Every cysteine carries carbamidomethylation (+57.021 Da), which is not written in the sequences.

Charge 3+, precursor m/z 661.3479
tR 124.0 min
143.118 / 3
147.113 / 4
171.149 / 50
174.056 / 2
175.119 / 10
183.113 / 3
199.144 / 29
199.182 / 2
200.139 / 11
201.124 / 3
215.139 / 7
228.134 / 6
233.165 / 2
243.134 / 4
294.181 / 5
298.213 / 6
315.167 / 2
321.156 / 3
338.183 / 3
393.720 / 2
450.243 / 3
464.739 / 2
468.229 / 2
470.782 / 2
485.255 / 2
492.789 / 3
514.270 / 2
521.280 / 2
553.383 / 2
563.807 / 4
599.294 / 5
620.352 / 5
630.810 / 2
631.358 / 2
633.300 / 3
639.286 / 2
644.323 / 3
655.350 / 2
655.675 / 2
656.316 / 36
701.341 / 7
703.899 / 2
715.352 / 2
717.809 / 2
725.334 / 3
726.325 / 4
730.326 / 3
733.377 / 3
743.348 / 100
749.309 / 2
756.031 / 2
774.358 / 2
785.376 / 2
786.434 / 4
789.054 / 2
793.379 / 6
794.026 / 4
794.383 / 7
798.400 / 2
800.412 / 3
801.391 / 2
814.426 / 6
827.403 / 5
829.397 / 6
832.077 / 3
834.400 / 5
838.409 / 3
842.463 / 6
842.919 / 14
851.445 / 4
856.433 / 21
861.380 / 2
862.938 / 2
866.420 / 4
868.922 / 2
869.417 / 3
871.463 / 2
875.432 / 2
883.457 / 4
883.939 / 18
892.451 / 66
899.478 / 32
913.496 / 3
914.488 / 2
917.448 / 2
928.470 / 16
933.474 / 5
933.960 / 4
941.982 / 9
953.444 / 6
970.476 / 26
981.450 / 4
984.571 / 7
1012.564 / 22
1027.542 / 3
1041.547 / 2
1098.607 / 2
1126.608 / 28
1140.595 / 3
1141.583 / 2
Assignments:
mz,ion
175.119,y1
338.183,y2
485.255,y3
599.294,y4
656.316,y5
743.348,y6
856.433,y7
970.476,y8
793.379,y13^2
842.919,y14^2
892.451,y15^2
941.982,y16^2
199.144,b2
298.213,b3
553.383,b5
842.463,b7
899.478,b8
450.243,b8^2
1012.564,b9
1126.608,b10
563.807,b10^2
620.352,b11^2
321.156,y2-17
468.229,y3-17
639.286,y5-17
725.334,y6-18
726.325,y6-17
953.444,y8-17
834.400,y14-17^2
883.939,y15-17^2
933.474,y16-17^2
171.149,a2
984.571,a9
1098.607,a10
655.350,parent-18^3
655.675,parent-17^3
183.113,internal IS-18
200.139,internal IN-28
201.124,internal IS
228.134,internal IN
315.167,internal NIS
Best candidate: VVVVRCEGINISGNFYR (0.99)
Elemental formula: C87H140N26O25S; Precursor error: +0.8 ppm; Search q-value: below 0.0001; Observed mass: 1981.022 Da; Order taken from the database: C6-E7

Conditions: Sample: Mus musculus. Proteins extracted in 4% SDS, acetone precipitated, reduced/alkylated, LysC/trypsin digested, SDB-RPS StageTip desalted; Easy nLC 1000 with 50 cm C18 column, 240 min gradient, Q Exactive Plus DDA top10 HCD; MaxQuant LFQ. Proteins were digested with trypsin. Precursors were fragmented using HCD.